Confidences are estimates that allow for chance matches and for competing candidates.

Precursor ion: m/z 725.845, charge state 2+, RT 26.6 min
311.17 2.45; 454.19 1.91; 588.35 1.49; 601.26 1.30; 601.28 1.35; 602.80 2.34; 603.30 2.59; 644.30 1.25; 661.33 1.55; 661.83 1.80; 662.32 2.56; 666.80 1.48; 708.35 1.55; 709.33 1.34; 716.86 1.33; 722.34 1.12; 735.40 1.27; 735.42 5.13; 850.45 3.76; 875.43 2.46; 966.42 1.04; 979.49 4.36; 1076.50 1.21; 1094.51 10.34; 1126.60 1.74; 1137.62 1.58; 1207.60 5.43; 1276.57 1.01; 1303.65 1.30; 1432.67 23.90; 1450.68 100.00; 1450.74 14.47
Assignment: ENIDEDFRDGLK (confidence 99%)
Modified residues: none
Calculated monoisotopic mass: 1449.6736 Da
Explained intensity: 69%
Backbone bonds with an ion: 7 of 11
Protein's organism: Mus musculus
Measured neutral mass: 1449.675 Da
Termini: one end was not made by the enzyme
Residues whose order the peaks leave open: R8-K12
Identified fragments: b4-H2O 454.19; y5 588.35; b5 601.26; y11++ 661.33; y11++ isotope 661.83; y11++ 2nd isotope 662.32; y6 735.42; y7 850.45; y8 979.49; y9-H2O 1076.50; y9 1094.51; y10 1207.60; y11-H2O 1303.65; p 1450.68

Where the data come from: Species of origin: Mus musculus. Recorded for this sample: material: bone marrow myeloma cells; treatment: immunoprecipitation with anti-YBX1 antibody; extract: YBX1 immunoprecipitate, in-gel trypsin digest. The proteins were cleaved with trypsin. Measured on Q Exactive HF (CID).